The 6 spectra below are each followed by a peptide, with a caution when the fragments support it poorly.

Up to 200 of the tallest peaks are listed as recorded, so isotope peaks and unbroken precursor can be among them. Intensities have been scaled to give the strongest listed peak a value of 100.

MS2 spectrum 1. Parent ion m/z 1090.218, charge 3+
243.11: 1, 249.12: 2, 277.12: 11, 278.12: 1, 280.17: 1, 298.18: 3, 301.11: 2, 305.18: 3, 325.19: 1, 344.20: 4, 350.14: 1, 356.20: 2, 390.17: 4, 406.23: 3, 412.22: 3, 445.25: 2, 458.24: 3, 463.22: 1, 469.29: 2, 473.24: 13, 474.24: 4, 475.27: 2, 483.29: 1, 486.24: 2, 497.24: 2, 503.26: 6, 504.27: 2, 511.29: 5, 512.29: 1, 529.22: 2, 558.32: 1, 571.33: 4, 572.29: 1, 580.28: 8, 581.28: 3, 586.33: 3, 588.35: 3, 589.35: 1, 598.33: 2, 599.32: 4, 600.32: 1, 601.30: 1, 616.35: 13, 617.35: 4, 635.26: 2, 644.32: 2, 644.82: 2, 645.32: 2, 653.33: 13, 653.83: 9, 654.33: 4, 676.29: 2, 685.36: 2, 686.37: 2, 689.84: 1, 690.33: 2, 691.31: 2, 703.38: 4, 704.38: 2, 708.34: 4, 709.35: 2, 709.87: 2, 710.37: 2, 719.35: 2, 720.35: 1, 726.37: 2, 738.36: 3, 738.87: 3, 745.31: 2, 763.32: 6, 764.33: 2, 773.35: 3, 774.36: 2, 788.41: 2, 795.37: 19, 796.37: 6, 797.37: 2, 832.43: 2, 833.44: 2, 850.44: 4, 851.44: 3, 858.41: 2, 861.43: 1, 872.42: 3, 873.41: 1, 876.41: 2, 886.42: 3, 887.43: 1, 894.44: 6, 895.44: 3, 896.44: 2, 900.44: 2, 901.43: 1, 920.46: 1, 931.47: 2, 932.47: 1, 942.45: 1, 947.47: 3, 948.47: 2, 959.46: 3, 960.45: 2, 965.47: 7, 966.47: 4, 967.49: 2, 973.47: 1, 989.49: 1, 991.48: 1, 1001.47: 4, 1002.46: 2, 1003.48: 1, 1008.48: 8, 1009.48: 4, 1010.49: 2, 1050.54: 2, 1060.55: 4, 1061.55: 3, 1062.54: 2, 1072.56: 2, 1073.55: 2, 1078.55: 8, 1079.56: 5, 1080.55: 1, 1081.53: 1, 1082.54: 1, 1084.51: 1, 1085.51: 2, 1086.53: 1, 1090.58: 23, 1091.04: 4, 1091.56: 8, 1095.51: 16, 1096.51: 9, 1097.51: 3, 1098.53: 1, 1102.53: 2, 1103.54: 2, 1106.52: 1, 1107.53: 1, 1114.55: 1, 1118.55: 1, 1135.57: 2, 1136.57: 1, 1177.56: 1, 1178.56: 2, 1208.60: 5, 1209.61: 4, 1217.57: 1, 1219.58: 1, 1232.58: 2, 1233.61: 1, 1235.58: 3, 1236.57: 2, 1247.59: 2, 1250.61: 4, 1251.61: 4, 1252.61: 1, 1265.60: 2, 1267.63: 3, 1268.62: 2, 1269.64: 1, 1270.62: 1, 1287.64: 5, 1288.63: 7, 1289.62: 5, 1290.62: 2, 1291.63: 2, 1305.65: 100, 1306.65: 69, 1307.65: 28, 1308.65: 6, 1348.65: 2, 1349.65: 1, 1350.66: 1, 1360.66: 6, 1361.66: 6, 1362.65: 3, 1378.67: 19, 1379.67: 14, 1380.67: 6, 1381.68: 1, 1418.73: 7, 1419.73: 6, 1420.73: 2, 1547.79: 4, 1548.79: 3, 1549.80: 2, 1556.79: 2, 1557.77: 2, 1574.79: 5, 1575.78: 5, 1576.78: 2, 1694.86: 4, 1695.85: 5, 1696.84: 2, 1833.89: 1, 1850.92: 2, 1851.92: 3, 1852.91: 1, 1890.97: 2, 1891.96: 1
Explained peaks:
305.18 → y3 +TGK
406.23 → y4 +T
580.28 → y5 +C[Propionamide]
708.34 → y6 +Q
795.37 → y7 +S
894.44 → y8 +V
1008.48 → y9 +N
1095.51 → y10 +S
1208.60 → y11 +L
1305.65 → y12 +P
653.33 → y12(2+)
1418.73 → y13 +I
709.87 → y13(2+)
1547.79 → y14 +E
1694.86 → y15 +F
1890.97 → y17 +PV
390.17 → b4
503.26 → b5 +L
616.35 → b6 +L
703.38 → b7 +S
850.44 → b8 +F
965.47 → b9 +D
1078.55 → b10 +I
1135.57 → b11 +G
1250.61 → b12 +D
1378.67 → b13 +Q
1574.79 → b15 +PV
1850.92 → b17 +FE
690.33 → y6-H2O
691.31 → y6-NH3
1287.64 → y12-H2O
1288.63 → y12-NH3
644.32 → y12-H2O(2+)
486.24 → b5-NH3
599.32 → b6-NH3
685.36 → b7-H2O
832.43 → b8-H2O
947.47 → b9-H2O
1060.55 → b10-H2O
1118.55 → b11-NH3
1360.66 → b13-H2O
1556.79 → b15-H2O
1557.77 → b15-NH3
1833.89 → b17-NH3
475.27 → a5
588.35 → a6
243.11 → internal GGQ
249.12 → internal FE-CO
277.12 → internal FE
280.17 → internal PLS-H2O
298.18 → internal PLS
301.11 → internal GDQ
325.19 → internal QPV
344.20 → internal PVF
350.14 → internal SFD
356.20 → internal GGQL
412.22 → internal PLSN
463.22 → internal LSFD
473.24 → internal PVFE
511.29 → internal PLSNV
586.33 → internal PVFEI
278.12 → internal FE isotope
474.24 → internal PVFE isotope
504.27 → b5 isotope
581.28 → y5 isotope
617.35 → b6 isotope
644.82 → y12-H2O(2+) isotope
645.32 → y12-H2O(2+) 2nd isotope
653.83 → y12(2+) isotope
654.33 → y12(2+) 2nd isotope
686.37 → b7-H2O isotope
704.38 → b7 isotope
709.35 → y6 isotope
710.37 → y13(2+) isotope
796.37 → y7 isotope
797.37 → y7 2nd isotope
833.44 → b8-H2O isotope
851.44 → b8 isotope
895.44 → y8 isotope
948.47 → b9-H2O isotope
966.47 → b9 isotope
1009.48 → y9 isotope
1010.49 → y9 2nd isotope
1061.55 → b10-H2O isotope
1062.54 → b10-H2O 2nd isotope
1079.56 → b10 isotope
1096.51 → y10 isotope
1097.51 → y10 2nd isotope
1136.57 → b11 isotope
1209.61 → y11 isotope
1251.61 → b12 isotope
1252.61 → b12 2nd isotope
1306.65 → y12 isotope
1307.65 → y12 2nd isotope
1308.65 → y12 3rd isotope
1361.66 → b13-H2O isotope
1379.67 → b13 isotope
1380.67 → b13 2nd isotope
1381.68 → b13 3rd isotope
1419.73 → y13 isotope
1420.73 → y13 2nd isotope
1548.79 → y14 isotope
1575.78 → b15 isotope
1576.78 → b15 2nd isotope
1851.92 → b17 isotope
1852.91 → b17 2nd isotope
1891.96 → y17 isotope
Plausible peptides:
1. FGGQLLSFDIGDQPVFEIPLSNVSQC[Propionamide]TTGK | highly likely, 90%
Intensity explained: 76%

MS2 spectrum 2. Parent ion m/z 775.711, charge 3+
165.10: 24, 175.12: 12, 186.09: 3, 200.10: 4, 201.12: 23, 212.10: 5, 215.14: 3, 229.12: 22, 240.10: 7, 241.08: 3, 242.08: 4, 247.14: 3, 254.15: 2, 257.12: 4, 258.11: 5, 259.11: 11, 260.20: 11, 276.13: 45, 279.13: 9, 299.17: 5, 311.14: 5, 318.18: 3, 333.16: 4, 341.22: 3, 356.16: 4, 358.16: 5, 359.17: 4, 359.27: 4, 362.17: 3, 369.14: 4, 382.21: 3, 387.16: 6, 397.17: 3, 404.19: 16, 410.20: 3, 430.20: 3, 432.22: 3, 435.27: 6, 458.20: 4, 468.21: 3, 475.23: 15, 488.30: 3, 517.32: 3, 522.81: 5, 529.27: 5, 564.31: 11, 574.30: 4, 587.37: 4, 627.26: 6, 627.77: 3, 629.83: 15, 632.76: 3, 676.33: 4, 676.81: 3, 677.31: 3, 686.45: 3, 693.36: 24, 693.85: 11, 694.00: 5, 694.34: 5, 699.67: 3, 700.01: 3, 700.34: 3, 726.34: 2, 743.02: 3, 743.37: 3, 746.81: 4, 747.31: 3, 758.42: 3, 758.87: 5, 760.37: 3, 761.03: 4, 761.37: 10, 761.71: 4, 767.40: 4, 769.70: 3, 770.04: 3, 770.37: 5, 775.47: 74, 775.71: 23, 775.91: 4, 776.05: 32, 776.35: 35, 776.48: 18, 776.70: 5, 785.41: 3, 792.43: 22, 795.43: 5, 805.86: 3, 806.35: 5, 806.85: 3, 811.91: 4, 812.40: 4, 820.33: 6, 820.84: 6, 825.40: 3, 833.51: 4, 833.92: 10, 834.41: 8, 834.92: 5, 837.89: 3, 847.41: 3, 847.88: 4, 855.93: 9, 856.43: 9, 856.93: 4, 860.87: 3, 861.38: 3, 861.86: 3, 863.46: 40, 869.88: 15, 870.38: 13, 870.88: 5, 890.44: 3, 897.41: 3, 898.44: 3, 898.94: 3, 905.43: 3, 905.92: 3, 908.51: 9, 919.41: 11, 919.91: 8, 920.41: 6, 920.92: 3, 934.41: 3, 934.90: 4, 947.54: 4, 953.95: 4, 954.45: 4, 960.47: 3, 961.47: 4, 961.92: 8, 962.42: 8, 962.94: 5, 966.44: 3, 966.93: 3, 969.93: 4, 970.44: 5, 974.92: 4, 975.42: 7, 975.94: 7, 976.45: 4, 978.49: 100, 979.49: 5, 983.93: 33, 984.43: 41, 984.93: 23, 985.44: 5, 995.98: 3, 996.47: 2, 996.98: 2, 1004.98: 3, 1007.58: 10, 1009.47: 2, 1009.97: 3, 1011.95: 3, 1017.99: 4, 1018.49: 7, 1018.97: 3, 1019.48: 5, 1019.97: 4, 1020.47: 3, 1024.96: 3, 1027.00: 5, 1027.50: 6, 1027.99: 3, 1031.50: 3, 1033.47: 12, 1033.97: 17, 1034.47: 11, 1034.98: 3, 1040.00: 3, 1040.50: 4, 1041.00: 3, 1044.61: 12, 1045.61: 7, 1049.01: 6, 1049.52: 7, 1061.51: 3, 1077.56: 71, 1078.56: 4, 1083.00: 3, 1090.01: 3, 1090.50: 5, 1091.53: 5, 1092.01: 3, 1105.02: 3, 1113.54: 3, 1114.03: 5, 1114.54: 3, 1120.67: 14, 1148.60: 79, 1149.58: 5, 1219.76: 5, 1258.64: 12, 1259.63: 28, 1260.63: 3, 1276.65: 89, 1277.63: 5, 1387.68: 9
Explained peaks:
260.20 → y2 +IK
359.27 → y3 +V
488.30 → y4 +E
587.37 → y5 +V
833.51 → y7 +FV
947.54 → y8 +N
1044.61 → y9 +P
522.81 → y9(2+)
855.93 → y15(2+)
1049.01 → y18(2+) +EQE
699.67 → y18(3+)
1113.54 → y19(2+) +E
229.12 → b2 +VE
358.16 → b3 +E
847.41 → y15-NH3(2+)
1040.00 → y18-H2O(2+)
1105.02 → y19-NH3(2+)
468.21 → b4-H2O
201.12 → a2
769.70 → prec-H2O(3+)
775.71 → prec(3+)
700.01 → y18(3+) isotope
700.34 → y18(3+) 2nd isotope
770.04 → prec-H2O(3+) isotope
770.37 → prec-H2O(3+) 2nd isotope
856.43 → y15(2+) isotope
856.93 → y15(2+) 2nd isotope
1040.50 → y18-H2O(2+) isotope
1041.00 → y18-H2O(2+) 2nd isotope
1045.61 → y9 isotope
1114.03 → y19(2+) isotope
1114.54 → y19(2+) 2nd isotope
Plausible peptides:
1. VEEQEPELTSTPNFVVEVIK, carrying a calcium ion in place of two protons (+37.947 Da) at an undetermined site | about even, 40%

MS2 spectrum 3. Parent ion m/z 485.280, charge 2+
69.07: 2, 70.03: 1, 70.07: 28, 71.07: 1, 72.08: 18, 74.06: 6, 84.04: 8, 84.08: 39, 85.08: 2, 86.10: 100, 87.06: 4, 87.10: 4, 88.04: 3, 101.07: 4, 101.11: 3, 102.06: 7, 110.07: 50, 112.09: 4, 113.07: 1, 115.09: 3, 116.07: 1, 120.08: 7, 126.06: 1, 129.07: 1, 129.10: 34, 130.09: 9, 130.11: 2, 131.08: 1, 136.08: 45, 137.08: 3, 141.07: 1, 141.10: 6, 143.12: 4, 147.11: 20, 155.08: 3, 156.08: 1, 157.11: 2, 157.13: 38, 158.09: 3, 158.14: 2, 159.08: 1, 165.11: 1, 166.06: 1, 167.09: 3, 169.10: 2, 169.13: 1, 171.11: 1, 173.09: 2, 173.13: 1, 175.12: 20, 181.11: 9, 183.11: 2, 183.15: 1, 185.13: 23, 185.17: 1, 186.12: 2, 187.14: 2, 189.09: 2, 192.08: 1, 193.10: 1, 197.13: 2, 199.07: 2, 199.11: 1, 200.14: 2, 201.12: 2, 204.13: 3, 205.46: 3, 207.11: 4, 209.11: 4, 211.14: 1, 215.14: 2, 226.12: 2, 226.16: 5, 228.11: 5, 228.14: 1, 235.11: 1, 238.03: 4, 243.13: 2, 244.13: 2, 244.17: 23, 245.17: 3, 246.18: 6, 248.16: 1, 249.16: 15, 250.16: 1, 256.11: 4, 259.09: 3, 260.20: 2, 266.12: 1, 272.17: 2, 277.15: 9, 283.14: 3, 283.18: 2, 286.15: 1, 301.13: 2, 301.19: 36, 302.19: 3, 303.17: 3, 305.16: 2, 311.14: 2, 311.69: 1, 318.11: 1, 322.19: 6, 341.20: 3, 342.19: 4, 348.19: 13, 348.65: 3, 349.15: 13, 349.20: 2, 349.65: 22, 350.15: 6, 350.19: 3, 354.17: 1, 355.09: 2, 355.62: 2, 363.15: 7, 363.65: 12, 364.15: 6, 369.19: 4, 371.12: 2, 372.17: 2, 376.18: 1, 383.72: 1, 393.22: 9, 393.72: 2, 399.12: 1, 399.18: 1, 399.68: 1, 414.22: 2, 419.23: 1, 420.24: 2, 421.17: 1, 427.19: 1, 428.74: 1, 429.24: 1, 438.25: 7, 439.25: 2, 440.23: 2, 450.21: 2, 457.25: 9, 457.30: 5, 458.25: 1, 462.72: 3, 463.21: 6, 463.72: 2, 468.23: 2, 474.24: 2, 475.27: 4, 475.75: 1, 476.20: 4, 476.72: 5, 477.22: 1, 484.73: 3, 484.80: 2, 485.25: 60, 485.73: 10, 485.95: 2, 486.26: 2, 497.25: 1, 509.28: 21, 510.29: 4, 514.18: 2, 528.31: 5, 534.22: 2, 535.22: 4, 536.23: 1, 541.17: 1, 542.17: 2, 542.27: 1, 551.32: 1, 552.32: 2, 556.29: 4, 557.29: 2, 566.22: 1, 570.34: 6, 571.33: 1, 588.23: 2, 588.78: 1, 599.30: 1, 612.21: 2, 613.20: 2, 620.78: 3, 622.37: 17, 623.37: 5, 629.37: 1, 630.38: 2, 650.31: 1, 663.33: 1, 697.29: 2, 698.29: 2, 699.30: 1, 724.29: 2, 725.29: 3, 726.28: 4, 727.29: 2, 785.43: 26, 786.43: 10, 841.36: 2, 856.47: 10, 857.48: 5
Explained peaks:
147.11 → y1 +K
244.17 → y2 +P
438.25 → y3 +H[Carbamidomethyl]
509.28 → y4 +A
622.37 → y5 +I
311.69 → y5(2+)
785.43 → y6 +Y
393.22 → y6(2+)
856.47 → y7 +A
428.74 → y7(2+)
185.13 → b2 +LA
348.19 → b3 +Y
129.10 → y1-H2O
130.09 → y1-NH3
226.16 → y2-H2O
420.24 → y3-H2O
303.17 → y5-NH3(2+)
157.13 → a2
249.16 → internal YI-CO
266.12 → internal AH[Carbamidomethyl]
277.15 → internal YI
419.23 → internal AYIA
542.27 → internal YIAH[Carbamidomethyl]
70.07 → immonium P
84.08 → immonium K-NH3
86.10 → immonium L/I
101.11 → immonium K
110.07 → immonium H
136.08 → immonium Y
71.07 → immonium P isotope
85.08 → immonium K-NH3 isotope
87.10 → immonium L/I isotope
130.11 → y1-H2O isotope
137.08 → immonium Y isotope
158.14 → a2 isotope
245.17 → y2 isotope
250.16 → internal YI-CO isotope
349.20 → b3 isotope
393.72 → y6(2+) isotope
429.24 → y7(2+) isotope
510.29 → y4 isotope
623.37 → y5 isotope
786.43 → y6 isotope
Plausible peptides:
1. LAYIAH[Carbamidomethyl]PK | more likely than not, 75%

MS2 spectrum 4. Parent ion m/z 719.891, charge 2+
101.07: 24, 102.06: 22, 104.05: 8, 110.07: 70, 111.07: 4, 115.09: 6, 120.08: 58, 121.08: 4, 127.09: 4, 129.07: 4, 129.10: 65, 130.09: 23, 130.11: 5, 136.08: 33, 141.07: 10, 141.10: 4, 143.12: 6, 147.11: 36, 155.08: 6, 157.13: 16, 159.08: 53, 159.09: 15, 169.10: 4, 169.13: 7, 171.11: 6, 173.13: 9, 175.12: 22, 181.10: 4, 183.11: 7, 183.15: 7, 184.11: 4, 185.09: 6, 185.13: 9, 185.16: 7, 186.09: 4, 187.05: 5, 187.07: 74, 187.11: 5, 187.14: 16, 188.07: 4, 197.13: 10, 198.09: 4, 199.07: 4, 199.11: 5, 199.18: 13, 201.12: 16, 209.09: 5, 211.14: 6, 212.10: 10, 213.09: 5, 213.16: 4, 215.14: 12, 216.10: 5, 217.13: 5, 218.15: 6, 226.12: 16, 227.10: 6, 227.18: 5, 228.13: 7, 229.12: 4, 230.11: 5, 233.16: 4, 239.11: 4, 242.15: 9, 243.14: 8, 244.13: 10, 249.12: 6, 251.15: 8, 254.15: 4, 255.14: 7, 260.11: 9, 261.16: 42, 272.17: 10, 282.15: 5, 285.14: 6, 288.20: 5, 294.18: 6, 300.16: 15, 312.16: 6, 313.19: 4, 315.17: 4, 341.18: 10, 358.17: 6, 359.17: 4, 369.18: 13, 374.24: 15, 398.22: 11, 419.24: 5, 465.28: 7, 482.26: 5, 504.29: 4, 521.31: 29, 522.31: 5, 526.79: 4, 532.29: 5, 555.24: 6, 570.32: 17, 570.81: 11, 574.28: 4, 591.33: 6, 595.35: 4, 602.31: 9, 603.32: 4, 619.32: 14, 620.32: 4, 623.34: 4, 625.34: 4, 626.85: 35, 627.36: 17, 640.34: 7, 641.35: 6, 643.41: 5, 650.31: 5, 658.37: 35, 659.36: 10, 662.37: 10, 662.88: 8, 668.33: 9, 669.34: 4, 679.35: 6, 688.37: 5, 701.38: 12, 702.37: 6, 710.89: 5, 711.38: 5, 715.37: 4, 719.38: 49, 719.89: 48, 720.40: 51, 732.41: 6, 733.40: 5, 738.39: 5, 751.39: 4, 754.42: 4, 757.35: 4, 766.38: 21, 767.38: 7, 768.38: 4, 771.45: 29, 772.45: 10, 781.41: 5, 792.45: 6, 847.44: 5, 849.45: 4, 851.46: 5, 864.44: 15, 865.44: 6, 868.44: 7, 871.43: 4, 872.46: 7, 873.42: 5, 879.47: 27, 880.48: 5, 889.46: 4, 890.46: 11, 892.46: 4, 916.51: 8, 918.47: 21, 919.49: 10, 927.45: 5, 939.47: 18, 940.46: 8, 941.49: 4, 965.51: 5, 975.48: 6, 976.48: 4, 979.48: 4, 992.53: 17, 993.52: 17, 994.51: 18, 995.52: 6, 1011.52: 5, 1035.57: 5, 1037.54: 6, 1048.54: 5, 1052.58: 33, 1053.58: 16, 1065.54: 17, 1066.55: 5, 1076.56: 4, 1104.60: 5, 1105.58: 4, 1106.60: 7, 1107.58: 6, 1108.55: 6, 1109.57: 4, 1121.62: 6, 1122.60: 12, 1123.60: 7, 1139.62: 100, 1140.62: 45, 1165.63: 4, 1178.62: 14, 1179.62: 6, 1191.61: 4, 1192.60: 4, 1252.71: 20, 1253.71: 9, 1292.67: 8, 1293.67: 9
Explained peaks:
147.11 → y1 +K
261.16 → y2 +N
374.24 → y3 +L
521.31 → y4 +F
658.37 → y5 +H
771.45 → y6 +L
1139.62 → y10
570.32 → y10(2+)
1252.71 → y11 +L
626.85 → y11(2+)
187.07 → b2 +DA
300.16 → b3 +L
668.33 → b7
781.41 → b8 +L
918.47 → b9 +H
1065.54 → b10 +F
1178.62 → b11 +L
1292.67 → b12 +N
129.10 → y1-H2O
130.09 → y1-NH3
244.13 → y2-NH3
504.29 → y4-NH3
754.42 → y6-NH3
1035.57 → y9-NH3
1121.62 → y10-H2O
1122.60 → y10-NH3
282.15 → b3-H2O
369.18 → b4-H2O
650.31 → b7-H2O
159.08 → a2
1037.54 → a10
710.89 → prec-H2O(2+)
711.38 → prec-NH3(2+)
719.89 → prec(2+)
157.13 → internal AL-CO
173.13 → internal LS-CO
183.11 → internal LS-H2O
185.13 → internal AL
201.12 → internal LS
228.13 → internal LN
251.15 → internal LH
285.14 → internal HF
398.22 → internal LHF
110.07 → immonium H
120.08 → immonium F
111.07 → immonium H isotope
121.08 → immonium F isotope
130.11 → y1-H2O isotope
188.07 → b2 isotope
522.31 → y4 isotope
570.81 → y10(2+) isotope
772.45 → y6 isotope
1066.55 → b10 isotope
1123.60 → y10-NH3 isotope
1140.62 → y10 isotope
1179.62 → b11 isotope
1253.71 → y11 isotope
1293.67 → b12 isotope
Plausible peptides:
1. DALSD[Dehydrated]LALHFLNK | highly likely, 85%
Intensity explained: 49%

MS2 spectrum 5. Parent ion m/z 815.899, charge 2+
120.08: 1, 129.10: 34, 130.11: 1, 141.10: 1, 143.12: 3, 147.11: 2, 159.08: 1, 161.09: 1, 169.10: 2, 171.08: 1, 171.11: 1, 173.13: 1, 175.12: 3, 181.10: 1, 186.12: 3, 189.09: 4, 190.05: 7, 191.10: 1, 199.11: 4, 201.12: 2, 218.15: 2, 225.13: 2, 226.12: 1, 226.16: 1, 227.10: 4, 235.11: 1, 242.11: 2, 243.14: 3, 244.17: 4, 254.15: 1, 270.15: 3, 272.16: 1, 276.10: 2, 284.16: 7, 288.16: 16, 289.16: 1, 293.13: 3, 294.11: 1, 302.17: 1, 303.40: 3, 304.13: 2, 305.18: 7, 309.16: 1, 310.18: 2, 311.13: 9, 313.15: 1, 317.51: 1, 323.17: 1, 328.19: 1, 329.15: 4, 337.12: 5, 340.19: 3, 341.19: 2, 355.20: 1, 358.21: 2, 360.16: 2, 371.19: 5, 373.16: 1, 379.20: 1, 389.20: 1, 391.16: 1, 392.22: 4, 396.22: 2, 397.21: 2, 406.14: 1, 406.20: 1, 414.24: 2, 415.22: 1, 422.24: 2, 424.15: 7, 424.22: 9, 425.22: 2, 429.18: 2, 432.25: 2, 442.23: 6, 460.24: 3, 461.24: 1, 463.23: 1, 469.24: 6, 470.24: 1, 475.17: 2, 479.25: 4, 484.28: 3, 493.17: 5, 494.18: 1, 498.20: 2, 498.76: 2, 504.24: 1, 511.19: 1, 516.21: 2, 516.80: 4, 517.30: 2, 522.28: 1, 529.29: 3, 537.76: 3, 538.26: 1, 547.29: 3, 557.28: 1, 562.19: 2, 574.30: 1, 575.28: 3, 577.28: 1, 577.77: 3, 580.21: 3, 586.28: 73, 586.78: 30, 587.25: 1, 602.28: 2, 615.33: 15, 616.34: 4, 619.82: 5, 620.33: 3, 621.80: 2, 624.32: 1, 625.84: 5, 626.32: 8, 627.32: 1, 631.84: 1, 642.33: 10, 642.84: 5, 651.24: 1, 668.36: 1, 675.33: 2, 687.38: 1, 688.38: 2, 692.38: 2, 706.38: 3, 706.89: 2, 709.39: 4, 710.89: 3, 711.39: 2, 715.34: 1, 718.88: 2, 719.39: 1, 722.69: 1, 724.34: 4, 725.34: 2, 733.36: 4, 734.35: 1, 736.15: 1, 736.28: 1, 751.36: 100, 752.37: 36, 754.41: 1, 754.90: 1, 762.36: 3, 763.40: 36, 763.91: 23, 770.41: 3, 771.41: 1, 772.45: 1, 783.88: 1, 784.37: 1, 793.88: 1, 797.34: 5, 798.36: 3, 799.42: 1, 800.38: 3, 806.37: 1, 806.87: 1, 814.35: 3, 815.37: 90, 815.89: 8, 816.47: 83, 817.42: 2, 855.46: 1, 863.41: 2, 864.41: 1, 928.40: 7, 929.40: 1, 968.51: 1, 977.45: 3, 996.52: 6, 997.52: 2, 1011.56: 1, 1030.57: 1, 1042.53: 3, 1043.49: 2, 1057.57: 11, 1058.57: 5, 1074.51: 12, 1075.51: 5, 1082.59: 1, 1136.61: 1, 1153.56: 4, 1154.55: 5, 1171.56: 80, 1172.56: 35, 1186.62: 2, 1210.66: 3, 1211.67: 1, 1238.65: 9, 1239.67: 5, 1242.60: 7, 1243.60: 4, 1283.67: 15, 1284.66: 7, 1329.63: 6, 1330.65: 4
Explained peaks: -
Plausible peptides: unassigned

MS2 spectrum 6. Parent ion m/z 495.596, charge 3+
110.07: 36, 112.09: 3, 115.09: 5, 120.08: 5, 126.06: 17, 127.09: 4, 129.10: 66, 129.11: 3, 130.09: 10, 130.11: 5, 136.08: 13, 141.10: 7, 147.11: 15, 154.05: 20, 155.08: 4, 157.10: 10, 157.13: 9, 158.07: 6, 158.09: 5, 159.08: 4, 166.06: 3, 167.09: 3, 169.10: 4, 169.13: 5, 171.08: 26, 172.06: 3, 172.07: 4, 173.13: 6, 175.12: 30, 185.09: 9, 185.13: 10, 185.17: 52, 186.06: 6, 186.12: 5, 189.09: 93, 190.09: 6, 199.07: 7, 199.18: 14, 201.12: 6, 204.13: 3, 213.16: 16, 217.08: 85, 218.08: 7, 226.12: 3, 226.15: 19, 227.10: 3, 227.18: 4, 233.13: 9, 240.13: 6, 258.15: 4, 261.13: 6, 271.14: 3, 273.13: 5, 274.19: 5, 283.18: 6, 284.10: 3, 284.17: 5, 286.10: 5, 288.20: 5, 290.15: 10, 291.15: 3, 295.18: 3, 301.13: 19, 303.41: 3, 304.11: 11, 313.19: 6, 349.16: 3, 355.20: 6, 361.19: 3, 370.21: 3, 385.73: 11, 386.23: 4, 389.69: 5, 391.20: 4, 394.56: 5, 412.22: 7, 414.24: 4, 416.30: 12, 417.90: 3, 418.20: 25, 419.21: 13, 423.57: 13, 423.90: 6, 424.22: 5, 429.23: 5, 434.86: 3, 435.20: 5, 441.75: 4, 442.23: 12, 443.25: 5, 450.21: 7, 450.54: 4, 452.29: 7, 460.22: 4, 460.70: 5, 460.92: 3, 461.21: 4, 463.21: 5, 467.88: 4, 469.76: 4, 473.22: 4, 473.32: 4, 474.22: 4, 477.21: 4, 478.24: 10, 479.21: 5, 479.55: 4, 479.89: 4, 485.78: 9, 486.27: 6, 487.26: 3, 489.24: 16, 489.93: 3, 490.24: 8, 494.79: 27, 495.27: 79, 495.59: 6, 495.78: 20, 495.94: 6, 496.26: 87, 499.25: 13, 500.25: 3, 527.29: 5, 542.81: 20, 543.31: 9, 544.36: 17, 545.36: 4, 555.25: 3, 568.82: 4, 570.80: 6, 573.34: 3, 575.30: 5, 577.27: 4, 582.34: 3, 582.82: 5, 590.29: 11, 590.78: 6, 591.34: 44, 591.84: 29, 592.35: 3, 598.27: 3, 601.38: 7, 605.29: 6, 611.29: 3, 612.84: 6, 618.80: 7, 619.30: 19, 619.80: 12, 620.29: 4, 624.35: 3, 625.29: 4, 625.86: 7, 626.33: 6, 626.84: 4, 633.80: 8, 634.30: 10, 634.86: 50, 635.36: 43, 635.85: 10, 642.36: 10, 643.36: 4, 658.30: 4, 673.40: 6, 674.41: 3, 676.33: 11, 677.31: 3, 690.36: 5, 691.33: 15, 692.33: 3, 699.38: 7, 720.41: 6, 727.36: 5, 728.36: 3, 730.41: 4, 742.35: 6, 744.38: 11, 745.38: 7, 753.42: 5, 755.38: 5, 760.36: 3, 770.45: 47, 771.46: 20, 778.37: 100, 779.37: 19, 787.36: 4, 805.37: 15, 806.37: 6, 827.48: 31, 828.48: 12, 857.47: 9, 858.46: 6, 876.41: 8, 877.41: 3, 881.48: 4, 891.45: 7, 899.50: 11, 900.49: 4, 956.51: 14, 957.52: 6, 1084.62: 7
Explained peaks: -
Plausible peptides: no confident match

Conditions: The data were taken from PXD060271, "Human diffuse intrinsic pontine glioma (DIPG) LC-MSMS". Source organism: Homo sapiens. Sample details: material: cells; extract: anti-Flag immunoprecipitation. Proteolysis: trypsin. Setup: Q Exactive HF, HCD.